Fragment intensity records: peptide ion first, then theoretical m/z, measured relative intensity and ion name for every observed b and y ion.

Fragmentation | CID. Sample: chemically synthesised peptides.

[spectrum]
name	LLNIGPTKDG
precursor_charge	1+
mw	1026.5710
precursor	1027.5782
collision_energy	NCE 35
Mass	I(rel)	Annotation
319.161	3	y3
341.218	3	b3
454.302	2	b4
511.324	2	b5
517.262	22	y5
574.283	100	y6
608.377	2	b6
687.367	41	y7
709.424	5	b7
801.410	3	y8
837.519	9	b8
914.494	1	y9
952.546	63	b9

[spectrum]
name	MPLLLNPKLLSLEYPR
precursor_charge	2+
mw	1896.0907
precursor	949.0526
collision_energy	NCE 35
Mass	I(rel)	Annotation
342.185	9	b3
435.235	9	y3
454.275	1	b8++
455.269	9	b4
559.832	2	y9++
564.278	4	y4
568.353	7	b5
608.358	3	y10++
610.875	2	b11++
665.380	7	y11++
677.362	5	y5
682.396	14	b6
721.922	4	y12++
731.939	2	b13++
764.394	17	y6
778.464	14	y13++
779.448	2	b7
813.470	16	b14++
835.006	13	y14++
877.478	20	y7
883.532	21	y15++
907.543	7	b8
990.562	13	y8
1020.627	8	b9
1118.657	5	y9
1133.712	10	b10
1215.710	100	y10
1220.744	4	b11
1329.753	50	y11
1333.828	3	b12
1442.837	22	y12
1462.870	10	b13
1555.921	7	y13
1625.933	3	b14
1669.005	2	y14
1722.986	2	b15

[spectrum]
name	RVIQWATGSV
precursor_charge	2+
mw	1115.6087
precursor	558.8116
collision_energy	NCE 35
Mass	I(rel)	Annotation
205.118	7	y2
256.177	2	b2
262.140	7	y3
342.203	1	b5++
363.187	20	y4
369.261	13	b3
377.722	2	b6++
428.245	6	b7++
434.225	18	y5
456.756	7	b8++
497.319	23	b4
500.272	100	b9++
620.304	16	y6
683.399	28	b5
748.362	11	y7
754.436	52	b6
855.484	28	b7
861.446	3	y8
912.505	18	b8
999.537	9	b9

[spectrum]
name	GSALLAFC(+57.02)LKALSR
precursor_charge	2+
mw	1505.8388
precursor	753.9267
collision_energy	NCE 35
Mass	I(rel)	Annotation
262.151	5	y2
329.182	9	b4
375.235	8	y3
424.245	10	y7++
442.266	6	b5
446.272	33	y4
497.779	6	y8++
513.303	6	b6
533.297	12	y9++
574.367	23	y5
589.839	27	y10++
623.355	4	b12++
646.381	12	y11++
660.372	5	b7
666.871	2	b13++
681.900	14	y12++
687.451	21	y6
725.416	9	y13++
820.402	5	b8
847.482	51	y7
933.486	6	b9
994.550	93	y8
1061.581	3	b10
1065.587	100	y9
1132.618	9	b11
1178.671	35	y10
1245.702	8	b12
1291.755	2	y11
1332.734	5	b13